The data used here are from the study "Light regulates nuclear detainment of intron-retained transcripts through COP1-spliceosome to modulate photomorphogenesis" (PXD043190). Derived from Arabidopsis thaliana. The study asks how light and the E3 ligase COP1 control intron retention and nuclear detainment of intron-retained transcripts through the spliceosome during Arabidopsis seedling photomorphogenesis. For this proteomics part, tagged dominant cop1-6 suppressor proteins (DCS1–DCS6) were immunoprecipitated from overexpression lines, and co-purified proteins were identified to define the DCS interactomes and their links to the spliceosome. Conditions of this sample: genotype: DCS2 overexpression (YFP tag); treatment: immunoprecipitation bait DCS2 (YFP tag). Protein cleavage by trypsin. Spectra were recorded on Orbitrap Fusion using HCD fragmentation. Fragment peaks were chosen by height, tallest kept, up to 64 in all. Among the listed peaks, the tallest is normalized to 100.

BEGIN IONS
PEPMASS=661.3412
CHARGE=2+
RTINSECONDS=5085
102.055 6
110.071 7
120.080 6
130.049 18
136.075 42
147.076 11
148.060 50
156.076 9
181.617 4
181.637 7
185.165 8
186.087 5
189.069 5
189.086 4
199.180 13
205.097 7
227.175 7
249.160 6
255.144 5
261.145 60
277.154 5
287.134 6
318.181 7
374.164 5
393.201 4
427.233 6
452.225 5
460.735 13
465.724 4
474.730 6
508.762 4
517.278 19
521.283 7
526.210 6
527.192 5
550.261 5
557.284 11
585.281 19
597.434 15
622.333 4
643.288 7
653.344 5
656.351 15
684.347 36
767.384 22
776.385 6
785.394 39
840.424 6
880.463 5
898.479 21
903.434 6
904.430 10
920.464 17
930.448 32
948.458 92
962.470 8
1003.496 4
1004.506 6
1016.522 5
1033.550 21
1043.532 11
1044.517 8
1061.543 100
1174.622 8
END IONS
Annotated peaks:
Imm-E 102.06
Imm-H 110.07
y1-H2O 130.05
Imm-Y 136.08
y1 148.06
LI-CO internal 199.18
LI internal 227.18
YL-CO internal 249.16
y2 261.15
YL internal 277.15
b7^2 393.20
NHVT internal 452.23
b8-H2O^2 465.72
b8^2 474.73
a5 557.28
b5 585.28
a6 656.35
b6 684.35
b7-H2O 767.38
b7 785.39
a8 920.46
b8-H2O 930.45
b8 948.46
a9 1033.55
b9-H2O 1043.53
b9-NH3 1044.52
b9 1061.54
b10 1174.62
Candidate: YGLNHVTYLIE
Confidence: almost certain, 99%
PTMs: none
Calculated mass: 1320.6714 Da
Matched intensity: 71%
Bond coverage: 6 of 10
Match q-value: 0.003
Observed mass: 1320.668 Da
Peptide ends: one end was not made by the enzyme
Residues the ladder does not order: Y1-H5